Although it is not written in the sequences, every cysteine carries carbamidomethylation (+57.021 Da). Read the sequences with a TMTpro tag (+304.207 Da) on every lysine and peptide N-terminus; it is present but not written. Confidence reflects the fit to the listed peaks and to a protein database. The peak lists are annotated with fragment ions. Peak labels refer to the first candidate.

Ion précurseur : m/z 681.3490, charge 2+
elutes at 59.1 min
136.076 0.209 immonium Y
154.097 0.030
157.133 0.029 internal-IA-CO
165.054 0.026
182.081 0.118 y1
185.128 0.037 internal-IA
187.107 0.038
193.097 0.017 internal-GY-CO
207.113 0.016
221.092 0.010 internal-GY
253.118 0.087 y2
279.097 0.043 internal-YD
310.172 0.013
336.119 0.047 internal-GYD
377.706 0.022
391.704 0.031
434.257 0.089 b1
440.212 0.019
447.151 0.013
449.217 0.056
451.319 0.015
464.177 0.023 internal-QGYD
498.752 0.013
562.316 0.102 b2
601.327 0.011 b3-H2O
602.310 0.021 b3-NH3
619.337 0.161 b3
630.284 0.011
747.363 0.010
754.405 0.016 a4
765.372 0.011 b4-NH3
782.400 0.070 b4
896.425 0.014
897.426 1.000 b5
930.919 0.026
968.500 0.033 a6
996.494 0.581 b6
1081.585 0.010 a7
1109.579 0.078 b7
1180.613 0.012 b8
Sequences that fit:
#1 EQGYDVIAY	99%
Modified residues: only the fixed ones; Formula: C56[13C]7H93N11[15N]2O20; Explained intensity: 89%; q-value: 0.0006; From protein: Argininosuccinate synthase (Ass1, P16460); Species: Mus musculus; Precursor neutral mass: 1360.683 Da; Specificity: one end was not made by the enzyme; Residues the ladder does not order: none

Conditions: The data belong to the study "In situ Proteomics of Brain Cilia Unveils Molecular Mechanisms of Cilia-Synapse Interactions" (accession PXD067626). The sample originates from Mus musculus. Recorded for this sample: extract: streptavidin-enriched biotinylated proteins; fraction: fraction 2. The enzyme used for digestion was trypsin. How were the ions fragmented? By HCD.